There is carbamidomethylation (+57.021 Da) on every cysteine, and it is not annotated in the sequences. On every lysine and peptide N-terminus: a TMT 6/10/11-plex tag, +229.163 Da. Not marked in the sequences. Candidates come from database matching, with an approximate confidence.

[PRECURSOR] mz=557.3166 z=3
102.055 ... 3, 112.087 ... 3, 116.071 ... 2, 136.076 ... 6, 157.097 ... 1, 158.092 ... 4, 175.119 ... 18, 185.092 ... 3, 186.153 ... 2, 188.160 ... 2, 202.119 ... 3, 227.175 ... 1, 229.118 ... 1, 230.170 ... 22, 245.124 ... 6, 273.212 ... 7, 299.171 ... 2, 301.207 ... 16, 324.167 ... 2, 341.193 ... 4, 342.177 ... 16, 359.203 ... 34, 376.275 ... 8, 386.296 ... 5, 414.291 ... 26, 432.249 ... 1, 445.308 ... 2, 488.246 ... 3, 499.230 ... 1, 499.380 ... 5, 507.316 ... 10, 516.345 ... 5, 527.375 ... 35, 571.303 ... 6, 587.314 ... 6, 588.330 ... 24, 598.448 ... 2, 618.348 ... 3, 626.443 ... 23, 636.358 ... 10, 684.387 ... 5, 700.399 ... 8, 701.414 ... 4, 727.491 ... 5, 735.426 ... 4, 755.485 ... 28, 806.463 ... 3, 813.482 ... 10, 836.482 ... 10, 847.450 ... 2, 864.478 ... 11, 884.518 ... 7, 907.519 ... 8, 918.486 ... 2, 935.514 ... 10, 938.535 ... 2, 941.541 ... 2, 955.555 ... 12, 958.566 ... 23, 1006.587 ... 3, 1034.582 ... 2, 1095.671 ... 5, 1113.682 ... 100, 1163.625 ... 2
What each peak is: 376.275 (y1); 507.316 (y2); 636.358 (y3); 735.426 (y4); 806.463 (y5); 588.330 (b3); 701.414 (b4); 864.478 (b5); 935.514 (b6); 1034.582 (b7); 1163.625 (b8); 618.348 (y3-H2O); 571.303 (b3-NH3); 684.387 (b4-NH3); 847.450 (b5-NH3); 918.486 (b6-NH3); 445.308 (a2); 836.482 (a5); 907.519 (a6); 1006.587 (a7); 102.055 (E immonium); 112.087 (R-NH3 immonium); 136.076 (Y immonium); 230.170 (whole tag)
Candidate: RSDLYAVEMK
Match confidence: 99%
PTMs: only the fixed ones
Molecular formula: C68[13C]8H126N16[15N]2O21S
Precursor error: +0.3 ppm
Bonds covered: 7 of 9
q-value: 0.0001
From protein: Omega-amidase NIT2 (NIT2, Q9NQR4)
Protein's organism: Homo sapiens
Measured neutral mass: 1668.928 Da
Order taken from the database: R1-D3

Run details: Organism(s): Homo sapiens. Sample details: material: secretome (cell culture supernatant). The peptides come from proteins digested with trypsin. Note that the instrument was Q Exactive.